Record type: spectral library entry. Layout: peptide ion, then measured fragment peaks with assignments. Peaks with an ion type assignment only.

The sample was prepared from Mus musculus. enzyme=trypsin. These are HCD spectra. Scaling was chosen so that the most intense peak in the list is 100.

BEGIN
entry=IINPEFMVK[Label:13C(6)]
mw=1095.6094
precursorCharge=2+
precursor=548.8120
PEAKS
1. 102.055 4 imm. E
2. 120.081 27 imm. F
3. 135.122 7 y1-H2O
4. 136.106 4 y1-NH3
5. 153.133 9 y1
6. 199.108 3 internal-PE-CO
7. 199.180 100 a2
8. 212.103 10 internal-NP
9. 227.102 9 internal-PE
10. 227.175 32 b2
11. 228.134 9 internal-IN
12. 252.201 7 y2
13. 279.116 4 internal-FM
14. 341.145 7 internal-NPE
15. 341.218 6 b3
16. 374.171 17 internal-PEF
17. 378.705 9 y6^2
18. 383.241 10 y3
19. 488.212 9 internal-NPEF
20. 505.211 14 internal-PEFM
21. 530.310 17 y4
22. 604.280 8 internal-PEFMV
23. 641.338 2 y5-H2O
24. 659.352 5 y5
25. 756.405 37 y6
26. 853.421 6 y7-NH3
27. 870.448 32 y7
28. 983.531 7 y8
END
Posterior probability: 99%

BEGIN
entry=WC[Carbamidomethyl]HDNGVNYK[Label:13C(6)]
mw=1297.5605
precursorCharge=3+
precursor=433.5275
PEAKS
1. 110.072 29 imm. H
2. 135.122 72 y1-H2O
3. 136.076 89 imm. Y
4. 136.106 43 y1-NH3
5. 153.133 56 y1
6. 159.092 100 imm. W
7. 271.139 9 internal-NGV
8. 298.186 5 y2-H2O
9. 316.196 55 y2
10. 348.613 17 b5-NH3^2
11. 377.124 5 b6-NH3^2
12. 413.124 11 internal-C[Carbamidomethyl]HD
13. 413.212 23 y3-NH3
14. 430.239 50 y3
15. 476.732 18 y8^2
16. 548.237 21 y9-NH3^2
17. 556.748 29 y9^2
18. 586.330 26 y5
19. 696.219 5 b5-NH3
20. 700.372 13 y6
21. 753.239 19 b6-NH3
22. 798.370 5 y7-NH3
23. 815.398 23 y7
END
Posterior probability: 99%

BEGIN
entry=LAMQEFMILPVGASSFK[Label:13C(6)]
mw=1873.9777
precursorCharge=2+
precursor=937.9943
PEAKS
1. 101.071 7 imm. Q
2. 104.053 22 imm. M
3. 120.081 13 imm. F
4. 135.122 4 y1-H2O
5. 153.133 5 y1
6. 157.133 6 a2
7. 185.128 16 b2
8. 197.128 5 internal-PV
9. 203.085 4 internal-AM
10. 240.098 5 internal-QE-H2O
11. 245.131 2 internal-MI
12. 254.149 4 internal-PVG
13. 258.108 13 internal-QE
14. 260.106 21 internal-MQ
15. 277.117 4 internal-EF
16. 300.201 2 y2
17. 316.168 8 b3
18. 325.186 6 internal-PVGA
19. 331.143 4 internal-AMQ
20. 387.233 6 y3
21. 389.148 13 internal-MQE
22. 405.177 8 internal-QEF
23. 408.158 5 internal-EFM
24. 412.219 5 internal-PVGAS
25. 444.228 4 b4
26. 460.186 6 internal-AMQE
27. 474.266 15 y4
28. 521.243 4 internal-EFMI
29. 536.217 6 internal-MQEF
30. 545.302 4 y5
31. 573.271 6 b5
32. 602.323 23 y6
33. 701.392 4 y7
34. 703.313 2 b6-NH3
35. 720.334 6 b6
36. 780.436 5 y8-H2O
37. 798.444 100 y8
38. 911.527 47 y9
39. 1024.611 22 y10
40. 1155.651 24 y11
41. 1302.719 20 y12
42. 1431.761 10 y13
END
Posterior probability: 99%

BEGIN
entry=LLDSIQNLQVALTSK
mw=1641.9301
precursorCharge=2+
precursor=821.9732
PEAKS
1. 101.071 11 imm. Q
2. 129.103 16 y1-H2O
3. 130.086 7 y1-NH3
4. 147.113 15 y1
5. 173.128 11 internal-SI-CO
6. 199.181 100 a2
7. 201.123 16 internal-SI
8. 203.066 16 internal-DS
9. 227.175 59 b2
10. 228.134 10 internal-NL
11. 229.118 13 internal-LD
12. 234.145 34 y2
13. 242.150 13 internal-IQ
14. 298.140 45 internal-LDS-H2O
15. 316.150 27 internal-LDS
16. 335.193 47 y3
17. 342.203 33 b3
18. 356.192 17 internal-IQN
19. 411.224 48 b4-H2O
20. 429.234 41 b4
21. 448.277 33 y4
22. 514.324 16 a5
23. 519.314 52 y5
24. 524.309 8 b5-H2O
25. 542.314 9 b5
26. 618.382 31 y6
27. 729.414 10 y7-NH3
28. 746.439 25 y7
29. 859.528 23 y8
30. 973.567 52 y9
31. 1084.602 25 y10-NH3
32. 1101.629 55 y10
33. 1214.719 11 y11
34. 1301.745 12 y12
35. 1416.767 23 y13
END
Posterior probability: 99%